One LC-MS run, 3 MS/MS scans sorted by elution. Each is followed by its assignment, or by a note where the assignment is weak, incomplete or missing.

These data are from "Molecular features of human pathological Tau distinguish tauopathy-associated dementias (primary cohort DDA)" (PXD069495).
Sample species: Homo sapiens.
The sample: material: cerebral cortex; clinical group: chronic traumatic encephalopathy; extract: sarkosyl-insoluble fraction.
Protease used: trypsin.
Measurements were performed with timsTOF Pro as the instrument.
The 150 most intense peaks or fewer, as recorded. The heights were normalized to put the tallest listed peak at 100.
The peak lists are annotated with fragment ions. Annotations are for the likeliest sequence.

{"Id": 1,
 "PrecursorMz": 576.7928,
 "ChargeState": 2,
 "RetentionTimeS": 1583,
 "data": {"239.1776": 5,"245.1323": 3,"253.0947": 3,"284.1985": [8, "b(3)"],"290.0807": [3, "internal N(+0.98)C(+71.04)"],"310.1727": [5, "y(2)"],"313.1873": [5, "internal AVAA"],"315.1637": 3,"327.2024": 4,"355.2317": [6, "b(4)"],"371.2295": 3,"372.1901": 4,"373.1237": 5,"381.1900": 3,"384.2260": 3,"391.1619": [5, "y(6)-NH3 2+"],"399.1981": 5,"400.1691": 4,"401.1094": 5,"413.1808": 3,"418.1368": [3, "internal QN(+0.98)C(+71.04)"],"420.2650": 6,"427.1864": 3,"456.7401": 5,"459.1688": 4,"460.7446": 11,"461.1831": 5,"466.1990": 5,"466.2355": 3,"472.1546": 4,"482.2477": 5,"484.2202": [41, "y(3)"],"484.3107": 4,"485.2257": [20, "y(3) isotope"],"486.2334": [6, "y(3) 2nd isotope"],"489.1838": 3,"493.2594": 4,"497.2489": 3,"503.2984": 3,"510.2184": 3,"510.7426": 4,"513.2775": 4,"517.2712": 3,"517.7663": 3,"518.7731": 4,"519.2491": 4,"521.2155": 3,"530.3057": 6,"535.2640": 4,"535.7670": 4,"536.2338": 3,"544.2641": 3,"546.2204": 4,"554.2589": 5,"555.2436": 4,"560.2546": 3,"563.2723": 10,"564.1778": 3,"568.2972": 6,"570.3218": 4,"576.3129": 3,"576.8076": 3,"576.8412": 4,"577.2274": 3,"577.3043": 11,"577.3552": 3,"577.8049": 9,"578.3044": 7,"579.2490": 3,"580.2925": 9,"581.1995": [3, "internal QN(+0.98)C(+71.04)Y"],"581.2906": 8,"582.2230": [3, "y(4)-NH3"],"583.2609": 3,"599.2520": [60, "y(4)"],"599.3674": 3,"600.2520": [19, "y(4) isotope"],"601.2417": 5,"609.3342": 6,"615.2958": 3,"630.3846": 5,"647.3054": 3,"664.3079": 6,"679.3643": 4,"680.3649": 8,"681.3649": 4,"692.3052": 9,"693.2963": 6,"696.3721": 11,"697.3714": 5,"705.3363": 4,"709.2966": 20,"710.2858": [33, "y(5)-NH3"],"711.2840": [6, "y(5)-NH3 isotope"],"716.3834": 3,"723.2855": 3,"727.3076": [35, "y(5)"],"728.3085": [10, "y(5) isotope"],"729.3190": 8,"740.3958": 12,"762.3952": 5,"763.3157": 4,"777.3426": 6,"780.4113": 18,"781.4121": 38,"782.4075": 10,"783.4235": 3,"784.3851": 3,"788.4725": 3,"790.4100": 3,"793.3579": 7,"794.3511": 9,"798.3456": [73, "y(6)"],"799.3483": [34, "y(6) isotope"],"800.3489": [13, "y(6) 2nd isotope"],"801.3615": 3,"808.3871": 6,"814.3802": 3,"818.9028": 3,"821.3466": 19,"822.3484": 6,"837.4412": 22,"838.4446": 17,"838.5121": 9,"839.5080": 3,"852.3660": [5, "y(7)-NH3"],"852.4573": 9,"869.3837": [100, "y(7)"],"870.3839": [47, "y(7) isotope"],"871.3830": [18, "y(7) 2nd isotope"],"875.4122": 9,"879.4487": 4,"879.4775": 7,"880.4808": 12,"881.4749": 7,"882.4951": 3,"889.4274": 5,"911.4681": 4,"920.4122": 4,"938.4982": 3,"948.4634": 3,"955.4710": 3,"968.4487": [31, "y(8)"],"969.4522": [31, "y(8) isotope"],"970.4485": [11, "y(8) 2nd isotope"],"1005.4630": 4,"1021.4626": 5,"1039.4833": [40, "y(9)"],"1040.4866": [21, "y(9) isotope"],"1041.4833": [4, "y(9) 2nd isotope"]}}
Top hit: IAVAAQN(+0.98)C(+71.04)YK
Reliability: secure, 99%
Alternative assignments: none

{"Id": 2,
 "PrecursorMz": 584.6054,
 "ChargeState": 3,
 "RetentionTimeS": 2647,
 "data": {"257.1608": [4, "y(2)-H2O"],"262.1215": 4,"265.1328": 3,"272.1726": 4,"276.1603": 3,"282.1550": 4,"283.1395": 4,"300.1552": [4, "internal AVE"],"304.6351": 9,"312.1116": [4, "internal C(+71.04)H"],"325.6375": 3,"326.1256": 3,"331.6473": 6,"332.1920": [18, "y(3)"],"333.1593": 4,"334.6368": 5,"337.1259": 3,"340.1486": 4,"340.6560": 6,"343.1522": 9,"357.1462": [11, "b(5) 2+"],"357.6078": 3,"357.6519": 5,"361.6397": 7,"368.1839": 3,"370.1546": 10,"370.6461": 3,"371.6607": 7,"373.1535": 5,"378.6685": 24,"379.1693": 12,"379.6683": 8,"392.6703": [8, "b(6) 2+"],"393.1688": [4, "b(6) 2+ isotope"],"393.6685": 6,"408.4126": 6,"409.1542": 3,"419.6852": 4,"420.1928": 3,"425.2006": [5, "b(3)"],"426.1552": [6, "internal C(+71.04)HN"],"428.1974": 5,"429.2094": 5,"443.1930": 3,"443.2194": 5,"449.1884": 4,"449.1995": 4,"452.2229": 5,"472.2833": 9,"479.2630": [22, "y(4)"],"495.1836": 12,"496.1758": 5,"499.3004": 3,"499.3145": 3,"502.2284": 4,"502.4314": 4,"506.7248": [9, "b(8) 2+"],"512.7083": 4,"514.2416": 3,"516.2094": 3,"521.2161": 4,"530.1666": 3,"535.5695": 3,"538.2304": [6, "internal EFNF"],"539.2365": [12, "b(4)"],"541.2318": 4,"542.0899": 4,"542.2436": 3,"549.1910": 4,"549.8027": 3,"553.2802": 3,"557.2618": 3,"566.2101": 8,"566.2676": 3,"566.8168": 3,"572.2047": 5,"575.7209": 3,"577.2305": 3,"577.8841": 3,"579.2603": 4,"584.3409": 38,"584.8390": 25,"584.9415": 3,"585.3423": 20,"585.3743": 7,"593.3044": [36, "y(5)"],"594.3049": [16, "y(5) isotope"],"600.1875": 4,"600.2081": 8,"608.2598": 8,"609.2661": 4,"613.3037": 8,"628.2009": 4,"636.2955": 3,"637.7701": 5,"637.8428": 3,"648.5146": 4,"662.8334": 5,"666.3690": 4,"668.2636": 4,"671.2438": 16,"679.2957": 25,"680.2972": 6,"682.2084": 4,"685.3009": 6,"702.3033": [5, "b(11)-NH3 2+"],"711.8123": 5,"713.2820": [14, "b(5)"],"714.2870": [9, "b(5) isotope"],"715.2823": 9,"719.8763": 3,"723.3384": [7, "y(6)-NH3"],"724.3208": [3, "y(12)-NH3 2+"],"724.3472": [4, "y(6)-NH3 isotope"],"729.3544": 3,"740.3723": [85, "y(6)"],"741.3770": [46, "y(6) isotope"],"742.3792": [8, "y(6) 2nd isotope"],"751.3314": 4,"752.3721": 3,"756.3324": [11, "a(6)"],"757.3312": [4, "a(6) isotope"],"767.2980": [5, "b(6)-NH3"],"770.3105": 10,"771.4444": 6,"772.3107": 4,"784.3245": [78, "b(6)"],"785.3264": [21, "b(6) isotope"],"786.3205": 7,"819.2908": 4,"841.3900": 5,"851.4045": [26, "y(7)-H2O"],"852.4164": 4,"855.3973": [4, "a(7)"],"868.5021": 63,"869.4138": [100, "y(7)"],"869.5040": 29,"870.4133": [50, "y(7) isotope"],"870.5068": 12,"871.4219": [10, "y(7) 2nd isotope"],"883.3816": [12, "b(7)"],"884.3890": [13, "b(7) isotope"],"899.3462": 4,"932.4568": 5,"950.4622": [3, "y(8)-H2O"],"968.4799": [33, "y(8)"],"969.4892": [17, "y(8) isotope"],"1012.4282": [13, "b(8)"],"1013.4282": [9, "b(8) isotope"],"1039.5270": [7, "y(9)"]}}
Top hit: LC(+71.04)HNC(+71.04)AVEFNFGQK
Reliability: secure, 99%
Alternative assignments: none

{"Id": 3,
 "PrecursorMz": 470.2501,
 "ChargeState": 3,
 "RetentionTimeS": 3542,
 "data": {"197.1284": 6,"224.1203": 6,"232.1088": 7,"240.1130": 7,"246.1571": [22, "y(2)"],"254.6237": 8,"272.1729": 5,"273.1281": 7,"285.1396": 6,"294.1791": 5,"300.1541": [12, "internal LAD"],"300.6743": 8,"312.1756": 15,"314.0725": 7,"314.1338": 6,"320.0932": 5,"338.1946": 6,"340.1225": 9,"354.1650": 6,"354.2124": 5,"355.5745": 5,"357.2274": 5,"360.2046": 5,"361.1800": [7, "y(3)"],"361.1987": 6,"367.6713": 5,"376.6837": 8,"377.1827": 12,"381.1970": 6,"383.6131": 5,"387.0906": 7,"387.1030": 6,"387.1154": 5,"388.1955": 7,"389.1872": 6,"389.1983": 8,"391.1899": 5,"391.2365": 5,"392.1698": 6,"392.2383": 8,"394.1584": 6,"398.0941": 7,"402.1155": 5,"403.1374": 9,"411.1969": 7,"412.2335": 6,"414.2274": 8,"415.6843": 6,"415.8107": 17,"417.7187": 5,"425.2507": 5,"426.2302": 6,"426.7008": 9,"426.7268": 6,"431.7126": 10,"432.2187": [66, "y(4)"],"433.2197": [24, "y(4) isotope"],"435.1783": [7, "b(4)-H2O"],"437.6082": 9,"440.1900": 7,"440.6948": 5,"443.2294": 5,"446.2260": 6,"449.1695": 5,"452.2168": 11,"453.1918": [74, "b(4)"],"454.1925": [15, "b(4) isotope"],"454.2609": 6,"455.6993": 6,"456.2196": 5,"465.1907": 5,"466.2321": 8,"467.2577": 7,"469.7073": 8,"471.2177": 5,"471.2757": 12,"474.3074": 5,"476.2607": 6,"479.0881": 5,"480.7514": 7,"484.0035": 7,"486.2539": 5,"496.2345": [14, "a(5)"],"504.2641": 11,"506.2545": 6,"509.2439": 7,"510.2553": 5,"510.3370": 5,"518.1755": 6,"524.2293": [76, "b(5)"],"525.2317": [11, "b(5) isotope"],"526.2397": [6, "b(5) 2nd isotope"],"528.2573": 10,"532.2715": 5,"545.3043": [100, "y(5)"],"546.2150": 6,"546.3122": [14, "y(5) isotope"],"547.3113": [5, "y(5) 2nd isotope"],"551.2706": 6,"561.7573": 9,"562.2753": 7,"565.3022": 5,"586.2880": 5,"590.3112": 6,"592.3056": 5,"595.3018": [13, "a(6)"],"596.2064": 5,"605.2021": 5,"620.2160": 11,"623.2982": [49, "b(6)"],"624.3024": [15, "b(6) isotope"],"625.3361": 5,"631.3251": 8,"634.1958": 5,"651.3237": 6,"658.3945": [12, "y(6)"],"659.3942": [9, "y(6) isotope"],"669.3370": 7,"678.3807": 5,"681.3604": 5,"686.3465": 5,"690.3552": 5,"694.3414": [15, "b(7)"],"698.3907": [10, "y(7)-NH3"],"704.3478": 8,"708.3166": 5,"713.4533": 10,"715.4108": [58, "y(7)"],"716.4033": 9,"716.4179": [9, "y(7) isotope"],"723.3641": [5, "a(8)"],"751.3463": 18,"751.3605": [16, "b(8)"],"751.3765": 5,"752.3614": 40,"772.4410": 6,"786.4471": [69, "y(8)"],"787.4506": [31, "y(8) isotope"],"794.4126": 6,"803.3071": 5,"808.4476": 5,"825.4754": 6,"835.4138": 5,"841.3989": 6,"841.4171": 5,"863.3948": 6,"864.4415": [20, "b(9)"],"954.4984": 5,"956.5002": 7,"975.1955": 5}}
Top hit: (+27.99)-HVGMAVAGLLADAR
Reliability: favoured, 75%
Alternative assignments: none